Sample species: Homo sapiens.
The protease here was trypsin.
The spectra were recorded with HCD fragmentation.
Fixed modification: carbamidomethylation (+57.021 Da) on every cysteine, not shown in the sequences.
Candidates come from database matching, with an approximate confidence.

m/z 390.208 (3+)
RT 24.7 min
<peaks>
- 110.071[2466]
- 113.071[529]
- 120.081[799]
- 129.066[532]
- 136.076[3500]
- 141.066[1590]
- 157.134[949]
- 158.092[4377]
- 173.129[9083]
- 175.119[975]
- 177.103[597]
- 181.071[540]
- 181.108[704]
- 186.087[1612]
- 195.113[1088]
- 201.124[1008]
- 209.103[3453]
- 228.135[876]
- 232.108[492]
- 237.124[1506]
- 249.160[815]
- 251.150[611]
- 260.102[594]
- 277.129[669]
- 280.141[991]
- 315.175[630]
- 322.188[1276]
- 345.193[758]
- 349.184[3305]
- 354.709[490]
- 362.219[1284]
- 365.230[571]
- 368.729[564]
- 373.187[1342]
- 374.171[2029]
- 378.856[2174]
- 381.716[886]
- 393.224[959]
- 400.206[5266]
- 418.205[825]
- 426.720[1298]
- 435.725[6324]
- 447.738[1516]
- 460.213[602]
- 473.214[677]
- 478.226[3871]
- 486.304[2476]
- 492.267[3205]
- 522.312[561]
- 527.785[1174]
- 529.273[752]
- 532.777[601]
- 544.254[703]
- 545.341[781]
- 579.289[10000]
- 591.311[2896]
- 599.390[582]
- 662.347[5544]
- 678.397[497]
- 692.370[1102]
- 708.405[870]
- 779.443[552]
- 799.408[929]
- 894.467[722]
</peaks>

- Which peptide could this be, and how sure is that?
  {"NALAHALQ[Deamidated]SSR": "almost certain, 99%"}

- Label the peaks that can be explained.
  [(110.071, "immonium H"), (158.092, "a2"), (175.119, "y1"), (186.087, "b2"), (280.141, "int(AHA)"), (322.188, "int(LAH)"), (349.184, "y3"), (393.224, "int(ALAH)"), (400.206, "y7^2"), (426.720, "y8-18^2"), (435.725, "y8^2"), (460.213, "y4-18"), (478.226, "y4"), (492.267, "y9^2"), (527.785, "y10^2"), (591.311, "y5"), (662.347, "y6"), (799.408, "y7")]

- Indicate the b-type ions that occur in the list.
  b2.